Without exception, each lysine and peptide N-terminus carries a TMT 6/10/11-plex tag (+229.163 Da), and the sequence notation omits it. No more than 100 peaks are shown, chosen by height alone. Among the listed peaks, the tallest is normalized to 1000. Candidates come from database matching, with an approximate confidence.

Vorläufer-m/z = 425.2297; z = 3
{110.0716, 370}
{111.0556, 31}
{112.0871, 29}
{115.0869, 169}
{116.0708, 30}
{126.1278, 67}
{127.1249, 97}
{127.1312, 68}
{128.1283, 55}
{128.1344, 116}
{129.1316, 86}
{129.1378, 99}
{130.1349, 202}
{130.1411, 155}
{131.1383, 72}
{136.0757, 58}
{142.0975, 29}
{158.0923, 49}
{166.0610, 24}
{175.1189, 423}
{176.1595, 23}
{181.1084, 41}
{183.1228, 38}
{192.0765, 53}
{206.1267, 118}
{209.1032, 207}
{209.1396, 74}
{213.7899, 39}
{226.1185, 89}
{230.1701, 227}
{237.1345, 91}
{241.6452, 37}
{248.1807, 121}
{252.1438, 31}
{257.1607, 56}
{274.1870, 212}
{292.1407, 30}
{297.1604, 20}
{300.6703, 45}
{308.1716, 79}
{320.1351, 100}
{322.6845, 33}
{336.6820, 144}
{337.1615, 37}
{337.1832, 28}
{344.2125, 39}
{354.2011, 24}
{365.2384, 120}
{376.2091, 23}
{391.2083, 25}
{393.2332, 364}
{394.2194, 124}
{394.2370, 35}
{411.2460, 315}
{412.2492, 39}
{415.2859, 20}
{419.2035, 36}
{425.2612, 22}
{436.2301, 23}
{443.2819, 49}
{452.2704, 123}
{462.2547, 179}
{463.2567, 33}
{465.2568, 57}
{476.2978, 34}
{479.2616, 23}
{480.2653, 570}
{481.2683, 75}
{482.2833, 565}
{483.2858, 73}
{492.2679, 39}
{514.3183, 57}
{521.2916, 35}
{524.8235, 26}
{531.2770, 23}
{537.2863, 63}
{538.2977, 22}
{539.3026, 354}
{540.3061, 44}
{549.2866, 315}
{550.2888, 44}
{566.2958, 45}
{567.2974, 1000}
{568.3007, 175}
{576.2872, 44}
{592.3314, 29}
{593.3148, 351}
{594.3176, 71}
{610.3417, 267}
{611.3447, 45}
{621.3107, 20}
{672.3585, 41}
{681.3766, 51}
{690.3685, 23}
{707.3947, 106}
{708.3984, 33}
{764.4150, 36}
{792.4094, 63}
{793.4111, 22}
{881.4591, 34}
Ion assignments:
- 110.0716: imm. H
- 112.0871: imm. R-NH3
- 126.1278: tag reporter
- 127.1249: tag reporter
- 127.1312: tag reporter
- 128.1283: tag reporter
- 128.1344: tag reporter
- 129.1316: tag reporter
- 129.1378: tag reporter
- 130.1349: tag reporter
- 130.1411: tag reporter
- 131.1383: tag reporter
- 136.0757: imm. Y
- 158.0923: y1-NH3
- 175.1189: y1
- 181.1084: int. AH-CO
- 206.1267: y3++
- 209.1032: int. AH
- 209.1396: int. HV-CO
- 226.1185: int. PQ
- 230.1701: whole tag
- 237.1345: int. HV
- 241.6452: y4++
- 257.1607: y2-NH3
- 274.1870: y2
- 297.1604: y5-NH3++
- 308.1716: int. AHV
- 337.1615: int. QAH
- 354.2011: y6++
- 365.2384: a1
- 393.2332: b1
- 394.2194: y3-NH3
- 394.2370: b1 isotope
- 411.2460: y3
- 412.2492: y3 isotope
- 436.2301: int. QAHV
- 452.2704: a2
- 462.2547: b2-H2O
- 463.2567: b2-H2O isotope
- 465.2568: y4-NH3
- 480.2653: b2
- 481.2683: b2 isotope
- 482.2833: y4
- 483.2858: y4 isotope
- 539.3026: a3
- 540.3061: a3 isotope
- 549.2866: b3-H2O
- 550.2888: b3-H2O isotope
- 567.2974: b3
- 568.3007: b3 isotope
- 593.3148: y5-NH3
- 594.3176: y5-NH3 isotope
- 610.3417: y5
- 611.3447: y5 isotope
- 690.3685: y6-NH3
- 707.3947: y6
- 708.3984: y6 isotope
- 764.4150: a5
- 792.4094: b5
- 793.4111: b5 isotope
- 881.4591: y8
Match: YSSPQAHVR - 0.99
Chemical formula: C53[13C]4H89N16[15N]O16; Calculated mass: 1272.6778 Da; Explained intensity: 84%; Bonds covered: 8 of 8; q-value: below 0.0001; Source protein: Titin (TTN, A0A5F5PKC5); Residues: 33032-33040; Neutral mass: 1272.667 Da; Order not fixed by the main ion series: none

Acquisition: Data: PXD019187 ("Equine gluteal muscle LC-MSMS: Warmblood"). Biological source: Equus caballus. Snap-frozen gluteal muscle in RIPA buffer; FASP trypsin digest; C18 desalting; TMT10 labelling, pooled; OFFGEL fractionation into 12 fractions; EASY-nLC 1200 C18 nano-LC; Q Exactive HF-X, top 20 HCD. The protein sample was treated with trypsin for digestion.